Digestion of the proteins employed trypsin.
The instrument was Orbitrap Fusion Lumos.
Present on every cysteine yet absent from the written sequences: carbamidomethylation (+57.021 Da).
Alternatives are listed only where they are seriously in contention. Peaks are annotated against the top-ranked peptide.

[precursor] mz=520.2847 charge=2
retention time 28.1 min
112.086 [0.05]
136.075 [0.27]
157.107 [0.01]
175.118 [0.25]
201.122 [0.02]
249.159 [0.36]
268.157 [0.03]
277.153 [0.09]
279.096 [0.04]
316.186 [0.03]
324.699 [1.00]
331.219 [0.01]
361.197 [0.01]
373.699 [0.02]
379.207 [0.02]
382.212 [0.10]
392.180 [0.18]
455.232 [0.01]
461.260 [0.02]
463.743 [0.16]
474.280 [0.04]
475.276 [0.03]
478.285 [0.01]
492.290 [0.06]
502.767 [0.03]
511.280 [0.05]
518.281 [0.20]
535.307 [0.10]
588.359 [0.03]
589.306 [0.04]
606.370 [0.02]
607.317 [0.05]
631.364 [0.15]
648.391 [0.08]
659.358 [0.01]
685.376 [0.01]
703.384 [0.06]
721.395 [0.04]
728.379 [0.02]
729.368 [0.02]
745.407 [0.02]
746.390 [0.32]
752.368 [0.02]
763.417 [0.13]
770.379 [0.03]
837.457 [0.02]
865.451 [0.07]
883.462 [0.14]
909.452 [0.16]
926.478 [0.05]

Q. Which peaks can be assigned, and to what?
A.
324.70  y5^2
249.16  a2
746.39  y6-NH3
136.08  immonium Y
175.12  y1
518.28  y4-NH3
392.18  b3
463.74  y7^2
909.45  y7-NH3
631.36  y5-NH3
763.42  y6
535.31  y4
382.21  y6^2
277.15  b2
648.39  y5
865.45  b7
112.09  immonium R-NH3
511.28  precursor-H2O^2
926.48  y7
279.10  internal YD
474.28  internal LGFR
268.16  y4^2
316.19  y5-NH3^2
461.26  y3-NH3
745.41  y6-H2O
837.46  a7
373.70  y6-NH3^2
478.29  y3
331.22  y2
157.11  y1-H2O
361.20  internal GFR
455.23  y7-NH3^2

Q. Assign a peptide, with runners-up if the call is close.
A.
* LYDLGFRR (0.99)

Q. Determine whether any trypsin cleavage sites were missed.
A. The count is 1, after R7.

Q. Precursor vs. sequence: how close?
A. The computed m/z is 520.2878; the error is therefore -6.0 ppm.